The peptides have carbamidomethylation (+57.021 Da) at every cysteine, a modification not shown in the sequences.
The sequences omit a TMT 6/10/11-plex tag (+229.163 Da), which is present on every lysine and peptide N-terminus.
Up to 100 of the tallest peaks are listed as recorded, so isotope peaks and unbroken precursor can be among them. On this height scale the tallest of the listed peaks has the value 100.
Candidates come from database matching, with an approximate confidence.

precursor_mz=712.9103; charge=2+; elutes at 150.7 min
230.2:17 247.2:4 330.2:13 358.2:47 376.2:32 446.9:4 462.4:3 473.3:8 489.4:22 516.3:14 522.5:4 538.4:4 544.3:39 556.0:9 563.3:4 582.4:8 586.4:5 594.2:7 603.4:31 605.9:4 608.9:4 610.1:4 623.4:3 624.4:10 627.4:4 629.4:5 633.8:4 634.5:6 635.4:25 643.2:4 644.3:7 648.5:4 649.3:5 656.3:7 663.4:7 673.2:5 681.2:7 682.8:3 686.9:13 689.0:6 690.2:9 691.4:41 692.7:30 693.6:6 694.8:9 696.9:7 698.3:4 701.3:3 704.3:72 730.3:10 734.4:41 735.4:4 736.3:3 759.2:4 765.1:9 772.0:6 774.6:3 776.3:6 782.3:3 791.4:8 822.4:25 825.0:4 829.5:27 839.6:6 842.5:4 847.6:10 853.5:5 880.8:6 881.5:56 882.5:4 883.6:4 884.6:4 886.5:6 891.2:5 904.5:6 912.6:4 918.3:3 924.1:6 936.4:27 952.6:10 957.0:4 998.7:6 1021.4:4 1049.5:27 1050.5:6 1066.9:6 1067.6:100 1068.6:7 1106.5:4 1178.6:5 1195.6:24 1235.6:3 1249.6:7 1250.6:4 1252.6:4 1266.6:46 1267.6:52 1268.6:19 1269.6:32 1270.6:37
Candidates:
  QWFMNLK (99%)
PTMs: only the fixed ones
Calculated mass: 1423.8052 Da
Precursor error: +0.6 ppm
Intensity explained: 47%
Source protein: PAX3- and PAX7-binding protein 1 (PAXBP1, Q9Y5B6)
Position in protein: 835-841
Taxon: Homo sapiens
Measured neutral mass: 1423.806 Da
Explained peaks: 330.2 [a(1)], 358.2 [b(1)], 376.2 [y(1)], 489.4 [y(2)], 516.3 [a(2)], 544.3 [b(2)], 586.4 [y(3)-NH3], 603.4 [y(3)], 663.4 [a(3)], 691.4 [b(3)], 704.3 [precursor-H2O++], 734.4 [y(4)], 735.4 [y(4) 13C], 822.4 [b(4)], 881.5 [y(5)], 882.5 [y(5) 13C], 936.4 [b(5)], 1049.5 [b(6)], 1067.6 [y(6)], 1068.6 [y(6) 13C]

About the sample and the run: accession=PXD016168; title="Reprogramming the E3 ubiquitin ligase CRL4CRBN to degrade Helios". The sample analysed here came from Homo sapiens. Sample details: run type: fraction series; strain: Jurkat; material: cells; health: T-cell acute lymphoblastic leukemia cell line; time: 4 hours; tmt channels: vehicle (DMSO) x3, ALV1 1 µM, ALV2 1 µM; fraction: 6. For digestion, trypsin was used. Instrument: Orbitrap Fusion Lumos (fragmentation by CID). The fragment scans are low resolution (about ±0.5 m/z).